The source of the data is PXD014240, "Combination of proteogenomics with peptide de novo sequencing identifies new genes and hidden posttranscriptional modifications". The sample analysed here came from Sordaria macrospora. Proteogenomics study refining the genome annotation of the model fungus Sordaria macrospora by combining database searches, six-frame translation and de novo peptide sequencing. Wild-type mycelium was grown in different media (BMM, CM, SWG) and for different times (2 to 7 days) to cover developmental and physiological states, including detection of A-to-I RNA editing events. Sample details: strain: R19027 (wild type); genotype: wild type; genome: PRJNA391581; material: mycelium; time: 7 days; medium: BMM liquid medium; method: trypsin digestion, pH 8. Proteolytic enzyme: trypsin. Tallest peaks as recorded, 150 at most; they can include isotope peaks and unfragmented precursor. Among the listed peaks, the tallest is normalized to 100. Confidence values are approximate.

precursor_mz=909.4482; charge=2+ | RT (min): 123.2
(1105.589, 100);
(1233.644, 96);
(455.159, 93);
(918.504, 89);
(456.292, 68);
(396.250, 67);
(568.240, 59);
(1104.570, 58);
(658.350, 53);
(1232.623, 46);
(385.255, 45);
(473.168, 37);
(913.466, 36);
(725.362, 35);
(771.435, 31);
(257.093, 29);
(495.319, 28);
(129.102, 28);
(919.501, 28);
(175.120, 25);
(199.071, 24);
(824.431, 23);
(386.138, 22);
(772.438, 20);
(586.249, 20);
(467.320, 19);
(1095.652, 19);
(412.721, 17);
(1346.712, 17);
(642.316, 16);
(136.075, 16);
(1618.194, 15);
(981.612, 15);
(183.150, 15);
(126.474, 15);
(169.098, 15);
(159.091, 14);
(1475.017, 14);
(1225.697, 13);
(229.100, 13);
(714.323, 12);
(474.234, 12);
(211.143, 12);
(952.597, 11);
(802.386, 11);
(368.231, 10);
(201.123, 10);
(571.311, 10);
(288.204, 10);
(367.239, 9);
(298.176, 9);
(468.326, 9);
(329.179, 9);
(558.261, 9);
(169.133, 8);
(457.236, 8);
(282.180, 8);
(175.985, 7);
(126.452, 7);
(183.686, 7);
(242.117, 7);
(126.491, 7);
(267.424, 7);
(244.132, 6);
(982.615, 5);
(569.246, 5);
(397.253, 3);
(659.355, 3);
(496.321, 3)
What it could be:
#1 C[Pyro-carbamidomethyl]IESIQWFLSDAPLR (75%)
#2 other (25%)
Measured neutral mass: 1816.882 Da
Peak annotations: {"175.120": "y1", "288.204": "y2", "385.255": "y3", "456.292": "y4", "571.311": "y5", "658.350": "y6", "771.435": "y7", "918.504": "y8", "1104.570": "y9", "1232.623": "y10", "257.093": "b2", "386.138": "b3", "473.168": "b4", "586.249": "b5", "714.323": "b6", "368.231": "y3-NH3", "455.159": "b4-H2O", "568.240": "b5-H2O", "229.100": "a2", "558.261": "a5", "169.098": "AP internal", "183.150": "PL-CO internal", "201.123": "SI internal", "211.143": "PL internal", "282.180": "APL internal", "329.179": "SIQ internal", "159.091": "imm W", "569.246": "b5-H2O M+1", "659.355": "y6 M+1", "772.438": "y7 M+1", "919.501": "y8 M+1"}